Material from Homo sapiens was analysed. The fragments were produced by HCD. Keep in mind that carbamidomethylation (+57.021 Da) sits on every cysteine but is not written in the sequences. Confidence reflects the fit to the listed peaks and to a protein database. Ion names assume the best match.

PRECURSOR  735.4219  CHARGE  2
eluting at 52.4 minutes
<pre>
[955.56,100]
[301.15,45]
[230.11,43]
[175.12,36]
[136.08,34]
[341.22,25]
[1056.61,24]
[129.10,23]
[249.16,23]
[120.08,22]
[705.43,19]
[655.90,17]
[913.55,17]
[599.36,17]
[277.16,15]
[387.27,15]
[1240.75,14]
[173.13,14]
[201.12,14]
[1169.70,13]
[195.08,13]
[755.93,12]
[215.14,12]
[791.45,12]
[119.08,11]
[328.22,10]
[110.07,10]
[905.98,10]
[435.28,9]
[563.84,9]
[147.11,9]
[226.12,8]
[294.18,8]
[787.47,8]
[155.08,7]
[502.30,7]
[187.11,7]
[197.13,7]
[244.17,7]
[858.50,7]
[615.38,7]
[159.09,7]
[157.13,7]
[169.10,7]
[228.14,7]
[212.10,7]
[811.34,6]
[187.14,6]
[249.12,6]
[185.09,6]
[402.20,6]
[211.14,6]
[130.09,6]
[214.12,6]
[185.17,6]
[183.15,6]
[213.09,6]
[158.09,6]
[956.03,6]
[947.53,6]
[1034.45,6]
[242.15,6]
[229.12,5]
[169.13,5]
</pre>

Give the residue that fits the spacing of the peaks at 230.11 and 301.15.
The step is 71.04; alanine (A) has residue mass 71.04 and matches it.

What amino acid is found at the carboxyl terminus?
Arginine [R].

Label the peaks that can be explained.
175.12: y1 +R
387.27: y3 +LV
502.30: y4 +D
615.38: y5 +L
787.47: y7 +TA
858.50: y8 +A
955.56: y9 +P
1056.61: y10 +T
1169.70: y11 +L
1240.75: y12 +A
230.11: b2 +TQ
301.15: b3 +A
158.09: y1-NH3
212.10: b2-H2O
213.09: b2-NH3

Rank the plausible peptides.
TQALTPATALDLVR (99%)